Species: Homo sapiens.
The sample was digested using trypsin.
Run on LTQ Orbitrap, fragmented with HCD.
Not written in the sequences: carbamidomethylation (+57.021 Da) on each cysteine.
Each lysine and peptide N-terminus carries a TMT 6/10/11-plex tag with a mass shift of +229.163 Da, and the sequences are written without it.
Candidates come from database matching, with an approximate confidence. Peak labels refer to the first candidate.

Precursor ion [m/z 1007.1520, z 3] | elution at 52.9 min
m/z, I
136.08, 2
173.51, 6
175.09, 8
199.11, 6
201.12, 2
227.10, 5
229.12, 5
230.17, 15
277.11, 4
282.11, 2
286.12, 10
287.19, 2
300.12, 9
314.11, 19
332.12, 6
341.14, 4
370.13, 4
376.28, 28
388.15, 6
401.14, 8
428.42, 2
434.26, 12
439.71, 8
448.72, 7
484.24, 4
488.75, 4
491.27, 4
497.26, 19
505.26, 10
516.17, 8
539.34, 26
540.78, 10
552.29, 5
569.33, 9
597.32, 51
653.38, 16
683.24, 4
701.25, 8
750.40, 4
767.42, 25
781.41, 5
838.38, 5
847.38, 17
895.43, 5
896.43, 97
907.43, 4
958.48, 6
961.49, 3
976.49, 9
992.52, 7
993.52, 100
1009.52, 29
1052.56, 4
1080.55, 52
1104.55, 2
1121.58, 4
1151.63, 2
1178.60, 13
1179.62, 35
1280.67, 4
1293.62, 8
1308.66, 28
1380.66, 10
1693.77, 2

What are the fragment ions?
376.28: y1 | 539.34: y2 | 653.38: y3 | 767.42: y4 | 993.52: y6 | 497.26: y6(2+) | 1121.58: y7 | 1178.60: y8 | 1293.62: y9 | 1380.66: y10 | 287.19: b1 | 434.26: b2 | 597.32: b3 | 781.41: b5 | 896.43: b6 | 1009.52: b7 | 750.40: y4-NH3 | 976.49: y6-NH3 | 488.75: y6-NH3(2+) | 1104.55: y7-NH3 | 552.29: y7-H2O(2+) | 569.33: a3 | 199.11: internal PE-CO | 201.12: internal IS | 227.10: internal PE | 229.12: internal DI | 282.11: internal PSD-H2O | 300.12: internal PSD | 341.14: internal PEN | 388.15: internal SN(deam)GQ | 136.08: Y immonium | 230.17: tag ion

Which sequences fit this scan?
GFYPSDISVEWESN(deam)GQPENNYK
Match confidence: 98%

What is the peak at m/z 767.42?
The ion observed at m/z 767.42 is y4. It represents the last 4 residues (NNYK), charge 1+.

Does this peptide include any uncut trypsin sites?
Zero missed sites.